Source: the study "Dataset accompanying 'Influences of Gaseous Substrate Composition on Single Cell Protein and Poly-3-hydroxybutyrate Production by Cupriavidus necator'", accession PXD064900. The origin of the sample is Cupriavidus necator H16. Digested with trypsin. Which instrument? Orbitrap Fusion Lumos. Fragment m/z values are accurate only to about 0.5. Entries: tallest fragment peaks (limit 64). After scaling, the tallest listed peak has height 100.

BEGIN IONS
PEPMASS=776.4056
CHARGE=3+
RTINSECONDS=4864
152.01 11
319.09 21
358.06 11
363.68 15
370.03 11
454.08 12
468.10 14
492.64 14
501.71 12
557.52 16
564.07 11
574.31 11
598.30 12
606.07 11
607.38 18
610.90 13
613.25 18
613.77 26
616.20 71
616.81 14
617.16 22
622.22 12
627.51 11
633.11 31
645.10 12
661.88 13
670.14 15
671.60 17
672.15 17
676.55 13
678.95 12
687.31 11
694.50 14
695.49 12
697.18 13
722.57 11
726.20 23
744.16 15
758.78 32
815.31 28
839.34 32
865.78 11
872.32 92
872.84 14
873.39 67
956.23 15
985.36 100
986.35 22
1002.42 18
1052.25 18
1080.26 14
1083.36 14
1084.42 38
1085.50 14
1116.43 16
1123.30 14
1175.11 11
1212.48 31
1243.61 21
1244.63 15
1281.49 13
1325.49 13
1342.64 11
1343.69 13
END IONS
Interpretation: YLKEQNPEIQVIGAQPAEGSR
Probability: 99%
Mods: none; Theoretical neutral mass: 2326.1917 Da; Error: +1.4 ppm; Explained intensity: 42%; Bond coverage: 9 of 20; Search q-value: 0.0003; From protein: Cysteine synthase (cysK1, Q0KDG7); Protein positions: 191-211
Peak identities: y3 at 319.09, y6 at 616.20, y7 at 744.16, y8 at 815.31, y9 at 872.32, y10 at 985.36, y11 at 1084.42, y12 at 1212.48, b8 at 1002.42, b8²⁺ at 501.71, b10 at 1243.61, b10²⁺ at 622.22, b11 at 1342.64, b10-H2O²⁺ at 613.25, y13 or b11-NH3 at 1325.49, y10+i at 986.35, y11+i at 1085.50, b10+i at 1244.63